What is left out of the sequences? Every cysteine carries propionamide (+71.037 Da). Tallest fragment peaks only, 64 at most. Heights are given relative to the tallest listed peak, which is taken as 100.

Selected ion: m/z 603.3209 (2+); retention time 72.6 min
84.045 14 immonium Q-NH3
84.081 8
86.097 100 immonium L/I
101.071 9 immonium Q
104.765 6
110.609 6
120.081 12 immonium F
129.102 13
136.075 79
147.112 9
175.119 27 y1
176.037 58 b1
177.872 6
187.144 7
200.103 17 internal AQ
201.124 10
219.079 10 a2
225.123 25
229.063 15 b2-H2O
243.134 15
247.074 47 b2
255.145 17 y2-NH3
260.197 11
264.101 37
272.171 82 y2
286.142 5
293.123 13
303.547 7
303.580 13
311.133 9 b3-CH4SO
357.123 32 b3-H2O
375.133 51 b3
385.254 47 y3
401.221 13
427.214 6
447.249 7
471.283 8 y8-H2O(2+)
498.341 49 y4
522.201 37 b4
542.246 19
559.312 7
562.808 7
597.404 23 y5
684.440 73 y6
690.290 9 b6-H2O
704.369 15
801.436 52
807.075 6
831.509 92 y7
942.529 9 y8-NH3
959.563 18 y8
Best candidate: [+27.9949]-M[+15.9949]AQFSVLLPR
Match confidence: 90%
PTMs: formylation on the N-terminus and oxidation on M1
Monoisotopic mass: 1204.6274 Da
Error: -0.2 ppm
Explained intensity: 68%
Bonds covered: 9 of 9
Source protein: S-methyl-5'-thioadenosine phosphorylase (MTAP, Q3MHF7)
Position in protein: 273-282
Taxon: Bos taurus
Neutral mass: 1204.627 Da
Order taken from the database: none

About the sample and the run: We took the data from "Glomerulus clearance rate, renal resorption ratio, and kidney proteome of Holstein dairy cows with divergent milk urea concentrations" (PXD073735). The sample derives from Bos taurus. Experimental condition: strain: German Holstein; material: kidney cortex and medulla; medium: total mixed ration, 15% crude protein. Digestion of the proteins employed trypsin. Data were collected on Q Exactive HF.